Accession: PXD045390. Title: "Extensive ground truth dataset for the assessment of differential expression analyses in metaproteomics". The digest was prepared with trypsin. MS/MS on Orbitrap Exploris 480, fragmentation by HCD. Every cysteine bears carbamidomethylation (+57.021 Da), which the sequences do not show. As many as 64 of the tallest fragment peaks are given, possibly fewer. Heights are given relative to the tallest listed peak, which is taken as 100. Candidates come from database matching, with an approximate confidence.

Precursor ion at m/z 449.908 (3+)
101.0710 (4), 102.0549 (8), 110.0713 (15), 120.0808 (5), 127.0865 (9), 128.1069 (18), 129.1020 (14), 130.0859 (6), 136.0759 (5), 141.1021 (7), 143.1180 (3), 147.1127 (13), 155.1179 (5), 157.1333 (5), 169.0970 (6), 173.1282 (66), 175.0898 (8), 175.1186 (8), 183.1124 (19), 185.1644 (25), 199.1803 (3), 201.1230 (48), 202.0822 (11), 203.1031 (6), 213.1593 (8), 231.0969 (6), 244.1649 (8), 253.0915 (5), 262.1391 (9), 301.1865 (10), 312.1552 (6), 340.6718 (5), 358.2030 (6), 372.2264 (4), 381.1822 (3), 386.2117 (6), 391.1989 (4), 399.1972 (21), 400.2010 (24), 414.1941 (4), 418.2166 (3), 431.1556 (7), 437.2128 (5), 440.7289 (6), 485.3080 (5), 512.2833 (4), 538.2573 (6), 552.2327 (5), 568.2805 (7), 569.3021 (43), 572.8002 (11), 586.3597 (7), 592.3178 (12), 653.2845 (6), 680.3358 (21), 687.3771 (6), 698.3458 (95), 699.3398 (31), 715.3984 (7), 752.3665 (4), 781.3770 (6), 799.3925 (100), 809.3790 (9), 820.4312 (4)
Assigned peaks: 147.1127 = y1 +K | 244.1649 = y2 +P | 592.3178 = y5 +PNH | 820.4312 = y7 +DL | 568.2805 = y10 2+ +PAM(ox) | 213.1593 = b2 +IV | 129.1020 = y1-H2O | 130.0859 = y1-NH3 | 185.1644 = a2 | 110.0713 = imm H
Potential peptides:
1. IVPAM(ox)DLPNHPK [0.90]
Molecular formula: C60H98N16O17S; Stretches of unproven order: I1-V2, P3-M5, D6-L7, P8-H10